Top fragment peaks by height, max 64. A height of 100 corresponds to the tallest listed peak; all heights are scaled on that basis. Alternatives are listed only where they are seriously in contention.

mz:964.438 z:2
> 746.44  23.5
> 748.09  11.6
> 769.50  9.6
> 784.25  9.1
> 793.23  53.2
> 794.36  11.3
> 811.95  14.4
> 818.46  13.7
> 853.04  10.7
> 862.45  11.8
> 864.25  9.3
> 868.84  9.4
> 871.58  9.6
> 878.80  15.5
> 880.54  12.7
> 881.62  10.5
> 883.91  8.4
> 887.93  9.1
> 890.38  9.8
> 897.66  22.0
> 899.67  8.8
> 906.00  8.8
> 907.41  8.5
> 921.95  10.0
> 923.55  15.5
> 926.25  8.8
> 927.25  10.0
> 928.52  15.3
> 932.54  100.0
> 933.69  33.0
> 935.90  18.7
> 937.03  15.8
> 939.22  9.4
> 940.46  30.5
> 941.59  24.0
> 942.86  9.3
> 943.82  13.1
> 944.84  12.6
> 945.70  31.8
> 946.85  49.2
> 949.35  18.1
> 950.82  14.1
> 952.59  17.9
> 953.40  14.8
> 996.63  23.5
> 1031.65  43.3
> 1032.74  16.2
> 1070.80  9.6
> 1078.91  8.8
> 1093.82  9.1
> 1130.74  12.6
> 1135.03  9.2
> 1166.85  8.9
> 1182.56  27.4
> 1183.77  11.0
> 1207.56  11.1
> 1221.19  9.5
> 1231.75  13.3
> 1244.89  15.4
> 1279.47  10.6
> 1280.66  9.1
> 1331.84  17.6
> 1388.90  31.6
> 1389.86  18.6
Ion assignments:
y8: 932.54
y15 2+: 793.23
y9: 1031.65
y8 iso1: 933.69
y13: 1388.90
b13: 1182.56
b11: 996.63
y6: 746.44
b10: 897.66
y13 iso1: 1389.86
y12: 1331.84
y9 iso1: 1032.74
y17 2+: 878.80
y11: 1244.89
b10-NH3: 880.54
y10: 1130.74
Assignment: DGGNPVGSNVVGEFM[+15.9949]YGGR, 99%
PTMs: oxidation on M15
Chemical formula: C81H122N24O29S
Theoretical neutral mass: 1926.8530 Da
Intensity explained: 42%
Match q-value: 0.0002
Order taken from the database: D1-G2, G3-N4, P5-V6, G12-E13, F14-R19

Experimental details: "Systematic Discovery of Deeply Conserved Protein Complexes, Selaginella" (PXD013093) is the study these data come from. The sample is from Selaginella moellendorffii. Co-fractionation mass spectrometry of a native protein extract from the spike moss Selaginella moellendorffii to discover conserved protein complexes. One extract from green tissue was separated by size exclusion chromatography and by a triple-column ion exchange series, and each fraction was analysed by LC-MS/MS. Experimental condition: run type: fraction series; material: green tissue; extract: native protein extract, size exclusion chromatography; fraction: SEC fraction 05. Peptides were produced with trypsin as the protease. MS used: Orbitrap Fusion Lumos. Fragment tolerance: 0.5 m/z.